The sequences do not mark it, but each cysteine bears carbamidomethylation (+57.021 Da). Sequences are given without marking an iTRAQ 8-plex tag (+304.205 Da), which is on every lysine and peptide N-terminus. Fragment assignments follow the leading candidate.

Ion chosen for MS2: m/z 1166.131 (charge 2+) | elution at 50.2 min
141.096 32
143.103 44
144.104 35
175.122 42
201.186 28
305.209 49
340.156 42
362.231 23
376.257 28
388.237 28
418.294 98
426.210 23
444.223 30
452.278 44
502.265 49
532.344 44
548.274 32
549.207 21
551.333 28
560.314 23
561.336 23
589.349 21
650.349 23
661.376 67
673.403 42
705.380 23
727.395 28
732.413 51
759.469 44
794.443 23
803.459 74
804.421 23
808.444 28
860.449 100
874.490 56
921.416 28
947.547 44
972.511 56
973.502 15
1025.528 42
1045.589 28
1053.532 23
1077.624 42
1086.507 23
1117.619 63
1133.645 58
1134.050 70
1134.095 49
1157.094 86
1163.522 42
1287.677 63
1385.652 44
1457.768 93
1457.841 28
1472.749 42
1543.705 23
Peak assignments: 175.122: y1 +R | 560.314: y5 | 673.403: y6 +L | 1287.677: y12 | 1457.768: y14 +GL | 418.294: b1 +L | 532.344: b2 +N | 661.376: b3 +E | 732.413: b4 +A | 803.459: b5 +A | 874.490: b6 +A | 444.223: y4-NH3 | 305.209: cleaved tag
Candidates:
1. LNEAAAGLNQAATELVQASR 99%
Calculated mass: 2330.2497 Da
Cleavages seen: 10 of 19
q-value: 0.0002
From protein: Talin-1 (Tln1, P26039)
Protein positions: 1242-1261
Species: Mus musculus
Precursor neutral mass: 2330.247 Da

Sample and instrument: Species of origin: Mus musculus. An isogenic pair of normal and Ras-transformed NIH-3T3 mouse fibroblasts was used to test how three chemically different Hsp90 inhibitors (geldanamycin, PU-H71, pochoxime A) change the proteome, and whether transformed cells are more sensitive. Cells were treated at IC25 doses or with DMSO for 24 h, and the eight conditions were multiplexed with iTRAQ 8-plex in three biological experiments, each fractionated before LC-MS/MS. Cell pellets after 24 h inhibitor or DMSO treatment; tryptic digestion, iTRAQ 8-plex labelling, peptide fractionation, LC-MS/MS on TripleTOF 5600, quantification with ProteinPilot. Sample conditions: material: cultured fibroblast cells; time: 24 h treatment; medium: DMEM with 10% fetal bovine serum; mixed in run: normal NIH-3T3 and Ras-transformed NIH-3T3 cells treated with vehicle (DMSO), geldanamycin, PU-H71 or pochoxime A. Digestion was done with trypsin. The peptides were measured on TripleTOF 5600.